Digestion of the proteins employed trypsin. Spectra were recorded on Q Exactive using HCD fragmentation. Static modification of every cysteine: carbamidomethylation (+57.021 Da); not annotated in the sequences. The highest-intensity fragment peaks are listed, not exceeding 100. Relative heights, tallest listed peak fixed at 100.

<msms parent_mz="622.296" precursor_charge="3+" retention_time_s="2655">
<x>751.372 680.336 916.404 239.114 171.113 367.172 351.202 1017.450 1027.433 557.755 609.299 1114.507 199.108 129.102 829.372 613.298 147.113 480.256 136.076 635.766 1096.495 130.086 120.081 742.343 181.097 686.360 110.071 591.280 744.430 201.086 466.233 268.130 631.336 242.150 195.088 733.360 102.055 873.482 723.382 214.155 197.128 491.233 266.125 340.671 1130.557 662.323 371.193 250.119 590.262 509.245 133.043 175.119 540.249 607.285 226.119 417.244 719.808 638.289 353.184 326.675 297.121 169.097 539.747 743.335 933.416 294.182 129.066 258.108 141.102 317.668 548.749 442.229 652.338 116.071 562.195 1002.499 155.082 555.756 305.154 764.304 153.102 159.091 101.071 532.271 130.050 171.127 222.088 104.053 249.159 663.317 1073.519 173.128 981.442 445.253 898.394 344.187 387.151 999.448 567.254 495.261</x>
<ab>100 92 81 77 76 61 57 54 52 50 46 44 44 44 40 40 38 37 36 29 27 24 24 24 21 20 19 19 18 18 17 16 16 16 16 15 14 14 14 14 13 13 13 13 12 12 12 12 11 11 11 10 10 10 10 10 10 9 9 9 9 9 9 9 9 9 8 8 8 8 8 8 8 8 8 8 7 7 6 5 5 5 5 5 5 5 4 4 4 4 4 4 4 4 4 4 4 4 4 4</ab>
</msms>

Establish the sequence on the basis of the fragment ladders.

The precursor has m/z 622.296 and charge 3+, which gives a neutral mass of 1863.866 Da.

Start at 19.018 (water plus a proton) and follow the y series from the C-terminus:
y1 147.113: +128.095 = K
y2 294.182: +147.069 = F
y3 351.202: +57.020 = G
y4 466.233: +115.031 = D
y5 613.298: +147.065 = F
y6 742.343: +129.045 = E
y7 829.372: +87.029 = S
y8 916.404: +87.032 = S
y9 1017.450: +101.046 = T
y10 1114.507: +97.057 = P
Taking the last y ion from MH+ leaves 750.37 = unidentified residues

b ions, from the N-terminus, starting at a proton (1.007):
b2 239.114: +238.107 = a gap that could be H + T
b3 367.172: +128.058 = Q
b4 480.256: +113.084 = L/I
b5 609.299: +129.043 = E
b6 680.336: +71.037 = A
b7 751.372: +71.036 = A

These steps get as far as [238.107]QLEAAPTSSEFDGFK, leaving the gaps open. Leu and Ile weigh the same, so both are written L.

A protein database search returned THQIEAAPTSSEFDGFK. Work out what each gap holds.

- TH: calculated 238.107, observed 238.107
Peptide mass: 1863.864 Da (calculated).

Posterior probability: 0.99
Peak identities: 751.372: b7 | 680.336: b6 | 916.404: y8 | 239.114: b2 | 171.113: PT-CO internal | 367.172: b3 | 351.202: y3 | 1017.450: y9 | 557.755: y10^2 | 609.299: b5 | 1114.507: y10 | 199.108: PT internal | 129.102: y1-H2O | 829.372: y7 | 613.298: y5 | 147.113: y1 | 480.256: b4 | 1096.495: y10-H2O | 130.086: y1-NH3 | 120.081: immonium F | 742.343: y6 | 181.097: PT-H2O internal | 110.071: immonium H | 201.086: EA internal | 466.233: y4 | 242.150: QI internal | 733.360: b7-H2O | 102.055: immonium E | 723.382: a7 | 214.155: QI-CO internal | 266.125: HQ internal | 340.671: b6^2 | 662.323: b6-H2O | 371.193: QIE internal | 353.184: QIE-H2O internal | 169.097: AP internal | 294.182: y2 | 141.102: AP-CO internal | 548.749: y10-H2O^2 | 442.229: QIEA internal | 652.338: a6 | 305.154: b5^2 | 101.071: immonium Q | 898.394: y8-H2O | 999.448: y9-H2O